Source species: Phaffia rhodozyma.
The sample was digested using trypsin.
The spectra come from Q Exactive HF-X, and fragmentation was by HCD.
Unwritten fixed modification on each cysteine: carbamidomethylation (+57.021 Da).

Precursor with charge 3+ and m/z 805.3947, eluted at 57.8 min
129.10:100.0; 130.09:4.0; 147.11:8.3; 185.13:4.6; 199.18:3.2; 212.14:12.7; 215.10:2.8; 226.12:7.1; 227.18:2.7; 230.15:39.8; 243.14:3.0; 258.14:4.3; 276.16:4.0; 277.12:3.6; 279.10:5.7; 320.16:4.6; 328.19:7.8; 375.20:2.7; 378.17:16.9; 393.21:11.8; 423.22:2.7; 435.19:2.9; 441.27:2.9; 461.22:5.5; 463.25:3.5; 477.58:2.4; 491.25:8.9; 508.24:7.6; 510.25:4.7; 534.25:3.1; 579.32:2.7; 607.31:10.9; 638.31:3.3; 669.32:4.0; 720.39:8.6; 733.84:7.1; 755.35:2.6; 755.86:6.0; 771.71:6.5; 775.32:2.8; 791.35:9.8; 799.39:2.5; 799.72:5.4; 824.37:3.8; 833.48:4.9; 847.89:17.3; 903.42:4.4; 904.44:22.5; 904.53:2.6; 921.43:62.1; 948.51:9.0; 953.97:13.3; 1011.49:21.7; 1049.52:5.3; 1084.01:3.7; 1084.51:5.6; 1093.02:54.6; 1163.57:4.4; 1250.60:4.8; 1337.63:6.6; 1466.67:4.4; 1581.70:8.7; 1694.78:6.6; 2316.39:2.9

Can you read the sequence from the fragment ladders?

With a charge of 3+, the precursor at m/z 805.3947 amounts to 2413.162 Da as a neutral molecule.

y series, reading in from the C-terminus, initial value water plus a proton (19.018):
y1 147.11: +128.09 = K
y2 276.16: +129.05 = E
y3 423.22: +147.06 = F
y4 510.25: +87.03 = S
y5 638.31: +128.06 = Q
y? 824.37: +186.06 = perhaps W, or A + D, or E + G (order unknown)
y? 921.43: +97.06 = P
y? 1049.52: +128.09 = K
y? 1163.57: +114.05 = N
y? 1250.60: +87.03 = S
y? 1337.63: +87.03 = S
y? 1466.67: +129.04 = E
y? 1581.70: +115.03 = D
y? 1694.78: +113.08 = L/I
Step from the final y ion to the whole peptide (MH+): 719.39 = a gap, not read here

b ladder, starting at 1.007 for a proton, read from the N-terminus:
b2 230.15: +229.14 = perhaps K + T (order unknown)
b3 393.21: +163.06 = Y
b4 508.24: +115.03 = D
b5 607.31: +99.07 = V
b6 720.39: +113.08 = L/I
b7 833.48: +113.09 = L/I
b8 948.51: +115.03 = D

Putting the steps together: <gap 229.14>YDVLLDESSNKP<gap 186.06>QSFEK. This is not a full sequence. L is written for L/I.

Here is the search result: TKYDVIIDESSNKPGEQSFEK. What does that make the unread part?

TK accounts for the 229.14 gap (calc. 229.143).
GE accounts for the 186.06 gap (calc. 186.064).
The peptide's calculated mass is 2413.165 Da.

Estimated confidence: secure
Peaks accounted for: 129.10: y1-H2O | 130.09: y1-NH3 | 147.11: y1 | 199.18: int. II-CO | 212.14: b2-H2O | 215.10: int. DV | 227.18: int. II | 230.15: b2 | 243.14: int. NK | 258.14: y2-H2O | 276.16: y2 | 277.12: int. FE | 279.10: int. YD | 328.19: int. DVI | 375.20: b3-H2O | 378.17: int. YDV | 393.21: b3 | 423.22: y3 | 441.27: int. DVII | 461.22: y8^2 | 491.25: int. YDVI | 508.24: b4 | 510.25: y4 | 607.31: b5 | 638.31: y5 | 669.32: y12^2 | 720.39: b6 | 733.84: y13^2 | 771.71: y20^3 | 791.35: y14^2 | 799.39: prec-H2O^3 | 799.72: prec-NH3^3 | 824.37: y7 | 833.48: b7 | 847.89: y15^2 | 903.42: y8-H2O | 904.44: y16^2 | 921.43: y8 | 948.51: b8 | 953.97: y17^2 | 1011.49: y18^2 | 1049.52: y9 | 1084.01: y19-H2O^2 | 1084.51: y19-NH3^2 | 1093.02: y19^2 | 1163.57: y10 | 1250.60: y11 | 1337.63: y12 | 1466.67: y13 | 1581.70: y14 | 1694.78: y15